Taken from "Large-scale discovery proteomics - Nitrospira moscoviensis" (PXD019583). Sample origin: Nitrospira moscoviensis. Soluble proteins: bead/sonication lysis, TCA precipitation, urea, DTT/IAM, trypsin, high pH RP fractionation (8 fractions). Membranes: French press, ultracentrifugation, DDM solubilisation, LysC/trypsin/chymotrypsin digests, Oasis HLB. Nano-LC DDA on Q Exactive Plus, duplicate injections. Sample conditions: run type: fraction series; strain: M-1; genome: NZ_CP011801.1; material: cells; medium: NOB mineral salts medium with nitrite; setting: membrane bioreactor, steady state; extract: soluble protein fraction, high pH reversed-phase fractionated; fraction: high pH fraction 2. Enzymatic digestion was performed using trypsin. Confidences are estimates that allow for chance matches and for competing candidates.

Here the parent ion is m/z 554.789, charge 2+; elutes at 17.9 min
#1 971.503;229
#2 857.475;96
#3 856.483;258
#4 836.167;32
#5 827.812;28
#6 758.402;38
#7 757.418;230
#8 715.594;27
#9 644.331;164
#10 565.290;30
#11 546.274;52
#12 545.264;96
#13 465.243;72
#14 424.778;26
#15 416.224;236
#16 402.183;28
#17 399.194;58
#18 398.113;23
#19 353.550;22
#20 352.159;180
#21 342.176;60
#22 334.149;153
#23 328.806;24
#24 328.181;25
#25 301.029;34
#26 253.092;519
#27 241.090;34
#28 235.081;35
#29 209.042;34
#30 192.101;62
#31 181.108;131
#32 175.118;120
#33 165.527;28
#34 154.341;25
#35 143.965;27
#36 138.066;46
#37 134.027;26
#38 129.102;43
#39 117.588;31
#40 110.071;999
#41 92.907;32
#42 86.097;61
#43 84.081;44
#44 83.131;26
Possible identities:
  HDVIVEGPSR	0.99
Modified residues: none
Elemental formula: C47H77N15O16
Backbone bonds with an ion: 7 of 9
From protein: Transcriptional regulatory protein ZraR (zraR, A0A0K2GBJ1)
Protein positions: 137-146
Ions assigned: 110.071 [imm. H]; 253.092 [b2+]; 856.483 [y8+]; 416.224 [y4+]; 757.418 [y7+]; 971.503 [y9+]; 352.159 [b3+]; 644.331 [y6+]; 334.149 [b3-H2O+]; 175.118 [y1+]; 545.264 [y5+]; 465.243 [b4+]; 86.097 [imm. L/I]; 342.176 [y3-NH3+]; 399.194 [y4-NH3+]; 546.274 [prec-NH3++]; 235.081 [b2-H2O+]